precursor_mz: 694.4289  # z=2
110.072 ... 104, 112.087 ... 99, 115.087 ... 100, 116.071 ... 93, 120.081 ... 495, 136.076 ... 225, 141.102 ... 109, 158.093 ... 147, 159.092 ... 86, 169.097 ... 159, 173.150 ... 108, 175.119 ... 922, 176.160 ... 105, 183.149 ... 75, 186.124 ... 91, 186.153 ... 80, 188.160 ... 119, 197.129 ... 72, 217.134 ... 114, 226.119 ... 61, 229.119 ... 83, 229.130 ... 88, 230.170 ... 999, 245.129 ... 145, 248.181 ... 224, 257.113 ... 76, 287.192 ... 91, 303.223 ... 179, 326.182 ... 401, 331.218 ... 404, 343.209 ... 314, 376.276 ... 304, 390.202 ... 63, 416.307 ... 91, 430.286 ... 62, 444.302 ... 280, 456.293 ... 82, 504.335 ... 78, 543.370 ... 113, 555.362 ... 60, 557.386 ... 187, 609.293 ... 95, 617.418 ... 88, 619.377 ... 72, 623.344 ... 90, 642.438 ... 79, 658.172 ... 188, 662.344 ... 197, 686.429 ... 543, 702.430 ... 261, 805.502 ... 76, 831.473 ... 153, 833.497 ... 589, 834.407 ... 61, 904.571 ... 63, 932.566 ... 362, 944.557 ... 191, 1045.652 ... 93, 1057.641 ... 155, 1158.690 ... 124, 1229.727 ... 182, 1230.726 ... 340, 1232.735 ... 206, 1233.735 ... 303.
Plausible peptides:
- [TMT6plex]-TILEFVIPAR (prob. 99%)
PTMs: a TMT 6/10/11-plex tag on the N-terminus; Calculated monoisotopic mass: 1386.8438 Da; Precursor error: -0.4 ppm; Explained intensity: 62%; Cleavages seen: 8 of 9; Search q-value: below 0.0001; Neutral mass: 1386.843 Da
Annotated peaks:
110.072 ... 104 ?, 112.087 ... 99 immonium R-17, 115.087 ... 100 ?, 116.071 ... 93 ?, 120.081 ... 495 immonium F, 136.076 ... 225 ?, 141.102 ... 109 internal-PA-28, 158.093 ... 147 y1-17, 159.092 ... 86 ?, 169.097 ... 159 internal-PA, 173.150 ... 108 ?, 175.119 ... 922 y1, 176.160 ... 105 ?, 183.149 ... 75 ?, 186.124 ... 91 ?, 186.153 ... 80 ?, 188.160 ... 119 ?, 197.129 ... 72 ?, 217.134 ... 114 ?, 226.119 ... 61 ?, 229.119 ... 83 ?, 229.130 ... 88 y2-17, 230.170 ... 999 whole tag, 245.129 ... 145 ?, 248.181 ... 224 ?, 257.113 ... 76 ?, 287.192 ... 91 ?, 303.223 ... 179 a1, 326.182 ... 401 y3-17, 331.218 ... 404 b1, 343.209 ... 314 y3, 376.276 ... 304 ?, 390.202 ... 63 internal-LEF, 416.307 ... 91 a2, 430.286 ... 62 ?, 444.302 ... 280 b2, 456.293 ... 82 y4, 504.335 ... 78 ?, 543.370 ... 113 ?, 555.362 ... 60 y5, 557.386 ... 187 b3, 609.293 ... 95 ?, 617.418 ... 88 ?, 619.377 ... 72 ?, 623.344 ... 90 ?, 642.438 ... 79 ?, 658.172 ... 188 ?, 662.344 ... 197 ?, 686.429 ... 543 b4, 702.430 ... 261 y6, 805.502 ... 76 a5, 831.473 ... 153 y7, 833.497 ... 589 b5, 834.407 ... 61 ?, 904.571 ... 63 a6, 932.566 ... 362 b6, 944.557 ... 191 y8, 1045.652 ... 93 b7, 1057.641 ... 155 y9, 1158.690 ... 124 ?, 1229.727 ... 182 ?, 1230.726 ... 340 ?, 1232.735 ... 206 ?, 1233.735 ... 303 ?.

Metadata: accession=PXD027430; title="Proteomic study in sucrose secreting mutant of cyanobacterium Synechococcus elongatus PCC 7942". Sample origin: Synechococcus elongatus PCC 7942 = FACHB-805. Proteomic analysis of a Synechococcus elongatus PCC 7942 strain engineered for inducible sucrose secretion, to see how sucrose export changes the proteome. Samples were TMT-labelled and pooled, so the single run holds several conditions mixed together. Sample conditions: strain: PCC 7942. The sample was digested using trypsin. Which instrument? Q Exactive HF.